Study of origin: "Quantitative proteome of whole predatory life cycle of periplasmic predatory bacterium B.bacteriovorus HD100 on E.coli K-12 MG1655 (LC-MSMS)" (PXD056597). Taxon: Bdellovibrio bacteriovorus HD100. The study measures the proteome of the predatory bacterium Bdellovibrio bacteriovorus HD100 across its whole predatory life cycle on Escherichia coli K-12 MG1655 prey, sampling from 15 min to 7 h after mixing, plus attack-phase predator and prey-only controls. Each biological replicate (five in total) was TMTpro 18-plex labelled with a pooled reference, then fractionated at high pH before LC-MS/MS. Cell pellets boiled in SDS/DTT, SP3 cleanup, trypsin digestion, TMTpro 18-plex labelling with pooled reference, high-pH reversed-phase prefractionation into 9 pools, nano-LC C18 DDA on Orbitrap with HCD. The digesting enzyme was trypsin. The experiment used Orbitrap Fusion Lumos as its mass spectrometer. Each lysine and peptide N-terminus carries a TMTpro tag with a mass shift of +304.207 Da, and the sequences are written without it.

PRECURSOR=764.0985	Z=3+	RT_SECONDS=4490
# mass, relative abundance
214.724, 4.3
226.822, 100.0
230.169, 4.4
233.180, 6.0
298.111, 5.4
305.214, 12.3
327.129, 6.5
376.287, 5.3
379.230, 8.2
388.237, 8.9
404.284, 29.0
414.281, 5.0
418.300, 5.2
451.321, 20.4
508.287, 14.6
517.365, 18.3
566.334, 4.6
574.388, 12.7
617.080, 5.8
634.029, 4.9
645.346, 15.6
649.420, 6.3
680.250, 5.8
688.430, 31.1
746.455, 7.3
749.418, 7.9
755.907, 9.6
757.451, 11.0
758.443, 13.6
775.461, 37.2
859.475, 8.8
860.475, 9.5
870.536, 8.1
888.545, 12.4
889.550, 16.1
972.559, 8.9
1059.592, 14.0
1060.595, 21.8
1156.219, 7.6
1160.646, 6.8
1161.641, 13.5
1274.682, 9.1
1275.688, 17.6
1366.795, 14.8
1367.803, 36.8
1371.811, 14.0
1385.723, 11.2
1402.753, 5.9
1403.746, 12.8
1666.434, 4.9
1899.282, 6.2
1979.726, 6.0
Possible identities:
1) VLGNSIQNTSLTLHYGLR 0.99
Molecular formula: C95[13C]7H169N27[15N]2O30
Calculated monoisotopic mass: 2289.2766 Da
Error: -1.3 ppm
From protein: Uncharacterized protein (Bd1104, Q6MNX3)
Position in protein: 171-188
Ion assignments:
- 305.214: intact tag
- 376.287: a1
- 404.284: b1
- 508.287: y4
- 517.365: b2
- 574.388: b3
- 645.346: y5
- 688.430: b4
- 749.418: y13-H2O++
- 757.451: b5-H2O
- 775.461: b5
- 859.475: y7
- 860.475: y7 isotope
- 870.536: b6-H2O
- 888.545: b6
- 972.559: y8
- 1059.592: y9
- 1160.646: y10
- 1274.682: y11
- 1385.723: y12-NH3
- 1402.753: y12